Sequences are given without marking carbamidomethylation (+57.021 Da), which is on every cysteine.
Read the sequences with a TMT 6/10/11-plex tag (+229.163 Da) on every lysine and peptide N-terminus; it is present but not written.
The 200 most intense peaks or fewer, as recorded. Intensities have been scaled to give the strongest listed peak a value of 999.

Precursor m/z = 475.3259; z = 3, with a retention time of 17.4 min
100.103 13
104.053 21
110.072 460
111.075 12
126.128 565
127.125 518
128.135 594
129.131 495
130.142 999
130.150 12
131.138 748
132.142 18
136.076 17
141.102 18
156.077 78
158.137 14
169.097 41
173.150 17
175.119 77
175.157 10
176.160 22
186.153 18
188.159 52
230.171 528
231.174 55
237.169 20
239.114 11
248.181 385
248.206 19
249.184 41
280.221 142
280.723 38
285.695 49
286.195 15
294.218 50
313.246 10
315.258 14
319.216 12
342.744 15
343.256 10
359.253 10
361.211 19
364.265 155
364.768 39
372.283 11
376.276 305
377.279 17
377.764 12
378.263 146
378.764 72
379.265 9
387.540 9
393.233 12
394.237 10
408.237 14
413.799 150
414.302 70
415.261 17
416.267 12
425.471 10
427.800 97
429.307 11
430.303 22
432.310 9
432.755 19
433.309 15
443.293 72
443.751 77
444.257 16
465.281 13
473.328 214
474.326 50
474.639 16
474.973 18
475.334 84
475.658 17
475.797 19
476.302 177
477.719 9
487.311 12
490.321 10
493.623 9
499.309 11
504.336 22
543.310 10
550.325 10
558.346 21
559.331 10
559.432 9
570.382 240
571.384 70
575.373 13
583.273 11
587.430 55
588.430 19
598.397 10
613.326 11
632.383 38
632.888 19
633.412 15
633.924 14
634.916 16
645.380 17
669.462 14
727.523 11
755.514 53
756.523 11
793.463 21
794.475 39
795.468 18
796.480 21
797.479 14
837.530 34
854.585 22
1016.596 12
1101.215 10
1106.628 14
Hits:
* KPAVPPK (99%)
Modifications: only the fixed ones
Theoretical neutral mass: 1422.9531 Da
Precursor mass error: +1.9 ppm
Protein's organism: Homo sapiens
Measured neutral mass: 1422.956 Da
Peak labels:
reporter ion: 130.142
reporter ion: 131.138
reporter ion: 128.135
reporter ion: 126.128
cleaved tag: 230.171
reporter ion: 127.125
reporter ion: 129.131
y(1): 376.276
y(3): 570.382
y(2): 473.328
b(3)++: 378.263
b(4)++: 427.800
b(3)++ M+1: 378.764
y(3) M+1: 571.384
cleaved tag M+1: 231.174
b(1): 587.430
b(3): 755.514
b(1)++: 294.218
y(3)++: 285.695
b(4): 854.585
y(2)++: 237.169
b(1) M+1: 588.430
reporter ion M+1: 132.142
y(1) M+1: 377.279
b(2)++: 342.744
y(3)++ M+1: 286.195
a(3): 727.523
b(3) M+1: 756.523
y(1)-NH3: 359.253
a(1): 559.432
b(3)++ M+2: 379.265

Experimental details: Sample origin: Homo sapiens. Experimental condition: run type: fraction series; material: synovial tissue; mixed groups: rheumatoid arthritis pools and osteoarthritis pools; extract: high pH reversed-phase peptide fraction. Proteins were proteolysed with trypsin. Acquired on Q Exactive with HCD.